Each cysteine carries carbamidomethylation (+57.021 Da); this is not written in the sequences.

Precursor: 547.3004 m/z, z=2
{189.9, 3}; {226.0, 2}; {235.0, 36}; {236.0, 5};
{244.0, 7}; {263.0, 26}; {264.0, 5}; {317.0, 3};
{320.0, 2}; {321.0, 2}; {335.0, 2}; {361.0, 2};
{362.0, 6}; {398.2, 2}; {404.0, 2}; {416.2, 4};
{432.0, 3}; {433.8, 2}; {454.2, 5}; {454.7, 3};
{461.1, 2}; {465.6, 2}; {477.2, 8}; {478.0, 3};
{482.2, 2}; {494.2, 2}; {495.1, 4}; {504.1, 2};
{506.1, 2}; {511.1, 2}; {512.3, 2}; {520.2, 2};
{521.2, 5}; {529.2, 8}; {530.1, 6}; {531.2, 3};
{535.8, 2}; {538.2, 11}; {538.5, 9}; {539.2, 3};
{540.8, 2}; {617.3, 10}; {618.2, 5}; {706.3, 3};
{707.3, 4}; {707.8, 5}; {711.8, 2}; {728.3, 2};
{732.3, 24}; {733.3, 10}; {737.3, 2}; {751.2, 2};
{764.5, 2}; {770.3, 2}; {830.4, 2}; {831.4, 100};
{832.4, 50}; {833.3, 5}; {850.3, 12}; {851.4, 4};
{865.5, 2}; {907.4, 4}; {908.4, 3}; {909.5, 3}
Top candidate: YVVDPYLPK
Confidence in the match: 0.99
Molecular formula: C54H80N10O14
Monoisotopic mass: 1092.5855 Da
Bond coverage: 5 of 8
Stretches of unproven order: Y1-V2, P5-Y6, P8-K9
Annotation:
y2 244.0
y5 617.3
y6 732.3
y7 831.4
y7^2+ 416.2
b2 263.0
b3 362.0
b4 477.2
b6 737.3
b7 850.3
a2 235.0
precursor-18^2+ 538.2
b4 isotope 478.0
y5 isotope 618.2
y6 isotope 733.3
y7 isotope 832.4
b7 isotope 851.4

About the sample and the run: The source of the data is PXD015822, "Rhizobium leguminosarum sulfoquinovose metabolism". Source species: Rhizobium cf. leguminosarum. Experimental condition: material: whole cell lysate; treatment: sulfoquinovose. Proteolysis was carried out with trypsin. Note that the data were acquired on LTQ Orbitrap Elite with CID fragmentation. Fragment m/z values are accurate only to about 0.5.